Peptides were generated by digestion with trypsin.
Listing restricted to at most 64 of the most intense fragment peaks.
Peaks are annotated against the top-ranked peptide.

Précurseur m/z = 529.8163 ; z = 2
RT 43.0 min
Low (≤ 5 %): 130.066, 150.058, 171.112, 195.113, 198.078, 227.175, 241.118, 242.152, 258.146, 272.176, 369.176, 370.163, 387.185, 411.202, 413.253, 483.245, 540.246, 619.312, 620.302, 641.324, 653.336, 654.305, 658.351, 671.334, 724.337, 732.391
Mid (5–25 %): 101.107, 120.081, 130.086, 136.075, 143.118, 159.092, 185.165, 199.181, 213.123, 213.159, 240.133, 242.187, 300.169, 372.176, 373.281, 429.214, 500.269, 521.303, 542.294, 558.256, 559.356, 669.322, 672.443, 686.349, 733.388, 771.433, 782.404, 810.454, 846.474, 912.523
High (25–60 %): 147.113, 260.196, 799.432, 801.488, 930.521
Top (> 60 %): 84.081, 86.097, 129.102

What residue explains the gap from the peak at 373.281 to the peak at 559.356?
gap=186.075; residue=tryptophan (W); residue mass=186.079

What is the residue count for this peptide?
8 amino acid residues.

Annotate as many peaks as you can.
ion	m/z
y(1) +K	147.113
y(2) +L	260.196
y(3) +I	373.281
y(4) +W	559.356
y(5) +L	672.443
y(6) +E	801.488
y(7) +E	930.521
b(2) +KE	258.146
b(3) +E	387.185
b(4) +L	500.269
b(5) +W	686.349
b(6) +I	799.432
b(7) +L	912.523
y(1)-H2O	129.102
y(1)-NH3	130.086
y(2)-H2O	242.187
b(2)-H2O	240.133
b(2)-NH3	241.118
b(3)-H2O	369.176
b(3)-NH3	370.163
b(4)-NH3	483.245
b(5)-NH3	669.322
b(6)-NH3	782.404
a(1)	101.107
a(5)	658.351
a(6)	771.433
precursor-NH3(2+)	521.303
internal-IL-CO	199.181
internal-IL	227.175
internal-LW-CO	272.176
internal-LW	300.169
internal-EEL	372.176
internal-ELW-H2O	411.202
internal-LWI	413.253
internal-ELW	429.214
internal-ELWI	542.294
internal-EELW	558.256
imm K-NH3	84.081
imm L/I	86.097
imm W	159.092

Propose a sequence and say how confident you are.
KEELWILK (0.99)

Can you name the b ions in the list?
b2, b3, b4, b5, b6 and b7.